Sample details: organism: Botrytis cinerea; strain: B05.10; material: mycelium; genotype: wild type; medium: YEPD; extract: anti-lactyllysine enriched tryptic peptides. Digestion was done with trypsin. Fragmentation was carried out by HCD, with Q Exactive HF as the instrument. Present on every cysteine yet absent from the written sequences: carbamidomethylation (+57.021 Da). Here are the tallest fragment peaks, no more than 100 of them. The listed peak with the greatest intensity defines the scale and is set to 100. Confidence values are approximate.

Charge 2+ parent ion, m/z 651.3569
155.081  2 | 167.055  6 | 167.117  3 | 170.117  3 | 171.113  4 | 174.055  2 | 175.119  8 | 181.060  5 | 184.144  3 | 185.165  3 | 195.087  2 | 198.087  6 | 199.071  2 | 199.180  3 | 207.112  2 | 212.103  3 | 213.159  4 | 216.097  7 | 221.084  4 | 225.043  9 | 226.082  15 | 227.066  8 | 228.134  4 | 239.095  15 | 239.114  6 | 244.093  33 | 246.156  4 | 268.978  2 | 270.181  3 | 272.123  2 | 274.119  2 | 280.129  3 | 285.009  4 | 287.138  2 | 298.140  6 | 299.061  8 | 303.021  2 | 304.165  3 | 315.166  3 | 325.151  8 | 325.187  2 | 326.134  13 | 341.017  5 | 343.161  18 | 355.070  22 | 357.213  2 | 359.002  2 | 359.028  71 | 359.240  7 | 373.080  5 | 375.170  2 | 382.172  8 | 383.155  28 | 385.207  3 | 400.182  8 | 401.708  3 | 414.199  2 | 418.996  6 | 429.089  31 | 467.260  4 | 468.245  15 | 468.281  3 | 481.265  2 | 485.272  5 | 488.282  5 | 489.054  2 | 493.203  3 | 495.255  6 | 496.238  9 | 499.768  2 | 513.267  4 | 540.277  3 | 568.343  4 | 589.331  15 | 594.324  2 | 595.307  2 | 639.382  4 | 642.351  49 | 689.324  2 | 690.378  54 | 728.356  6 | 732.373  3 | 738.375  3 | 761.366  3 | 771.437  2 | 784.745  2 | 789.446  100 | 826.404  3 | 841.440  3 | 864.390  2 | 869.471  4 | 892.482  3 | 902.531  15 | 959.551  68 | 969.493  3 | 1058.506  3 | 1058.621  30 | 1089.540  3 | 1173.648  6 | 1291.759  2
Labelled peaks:
175.119	y1 +R
246.156	y2 +A
359.240	y3 +I
488.282	y4 +E
589.331	y5 +T
690.378	y6 +T
789.446	y7 +V
902.531	y8 +I
959.551	y9 +G
1058.621	y10 +V
1173.648	y11 +D
244.093	b2 +QD
343.161	b3 +V
400.182	b4 +G
513.267	b5 +I
771.437	y7-H2O
226.082	b2-H2O
227.066	b2-NH3
325.151	b3-H2O
326.134	b3-NH3
382.172	b4-H2O
383.155	b4-NH3
495.255	b5-H2O
496.238	b5-NH3
594.324	b6-H2O
595.307	b6-NH3
216.097	a2
315.166	a3
485.272	a5
642.351	prec-H2O^2
171.113	int. GI
185.165	int. IV-CO
213.159	int. IV
270.181	int. VGI
272.123	int. DVG
385.207	int. DVGI
Leading candidate: QDVGIVTTEIAR, confident, 99%
Formula: C55H96N16O20 | Calculated monoisotopic mass: 1300.6987 Da | Precursor mass error: +0.4 ppm | Share of listed intensity explained: 61% | Bonds covered: 11 of 11 | Precursor neutral mass: 1300.699 Da | Residues the ladder does not order: none